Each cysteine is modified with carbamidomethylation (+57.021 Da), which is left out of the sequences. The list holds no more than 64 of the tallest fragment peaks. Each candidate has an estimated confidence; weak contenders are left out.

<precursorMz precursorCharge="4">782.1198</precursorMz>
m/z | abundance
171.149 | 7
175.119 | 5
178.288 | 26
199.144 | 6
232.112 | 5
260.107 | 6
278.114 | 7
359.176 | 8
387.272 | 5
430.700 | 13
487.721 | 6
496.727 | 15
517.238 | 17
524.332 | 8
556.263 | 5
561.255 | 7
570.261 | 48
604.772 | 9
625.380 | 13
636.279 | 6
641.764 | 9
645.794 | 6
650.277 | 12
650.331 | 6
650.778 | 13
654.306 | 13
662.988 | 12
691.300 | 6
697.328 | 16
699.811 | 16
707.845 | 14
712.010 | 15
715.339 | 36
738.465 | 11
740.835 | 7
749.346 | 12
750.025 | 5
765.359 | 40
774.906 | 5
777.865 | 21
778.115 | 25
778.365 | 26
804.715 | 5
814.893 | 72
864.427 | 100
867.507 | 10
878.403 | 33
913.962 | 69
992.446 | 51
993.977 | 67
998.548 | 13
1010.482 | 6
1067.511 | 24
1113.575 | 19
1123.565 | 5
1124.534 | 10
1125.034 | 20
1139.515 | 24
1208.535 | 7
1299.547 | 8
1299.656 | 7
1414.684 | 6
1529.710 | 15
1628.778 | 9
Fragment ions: y1 +R = 175.119 | y3 +VI = 387.272 | y4 +H = 524.332 | y5 +T = 625.380 | y6 +I = 738.465 | y7 +E = 867.507 | y8 +M = 998.548 | y9 +D = 1113.575 | y10 +W = 1299.656 | y10++ = 650.331 | y11 +D = 1414.684 | y11++ = 707.845 | y12 +D = 1529.710 | y12++ = 765.359 | y13 +V = 1628.778 | y13++ = 814.893 | y14++ +V = 864.427 | y15++ +V = 913.962 | y16++ +C = 993.977 | y16+++ = 662.988 | y17++ +F = 1067.511 | y17+++ = 712.010 | y18++ +N = 1124.534 | y18+++ = 750.025 | b5 = 517.238 | b7 +PT = 715.339 | b8 +Y = 878.403 | b9 +N = 992.446 | b9++ = 496.727 | b10 +F = 1139.515 | b10++ = 570.261 | b11 +C = 1299.547 | b11++ = 650.277 | b12++ +V = 699.811 | b13++ +V = 749.346 | b7-H2O = 697.328 | b8-H2O++ = 430.700 | b9-H2O++ = 487.721 | b10-H2O++ = 561.255 | b11-NH3++ = 641.764 | b12-NH3++ = 691.300 | b13-NH3++ = 740.835 | parent-NH3++++ = 777.865 | int(VV-CO) = 171.149 | int(VV) = 199.144 | int(CV-CO) = 232.112 | int(CV) = 260.107 | int(YN) = 278.114 | int(CVV) = 359.176 | b11++ 13C = 650.778 | parent-NH3++++ 13C = 778.115 | parent-NH3++++ 13C2 = 778.365 | y18++ 13C = 1125.034
Peptide: RTDGSPTYNFCVVVDDWDMEITHVIR - very high
Modified residues: only the fixed ones | Precursor error: +3.8 ppm | Explained intensity: 92% | Backbone bonds with an ion: 19 of 25 | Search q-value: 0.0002 | Protein: Glutamate--tRNA ligase (gltX, Q8XBN2) | Species: Escherichia coli | Neutral mass: 3124.450 Da

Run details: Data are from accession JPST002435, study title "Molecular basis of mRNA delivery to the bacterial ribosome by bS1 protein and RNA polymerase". The sample was taken from Escherichia coli. Experimental condition: fraction: peptide SEC fraction 7. Protease: trypsin. MS/MS on Orbitrap Fusion Lumos, fragmentation by HCD.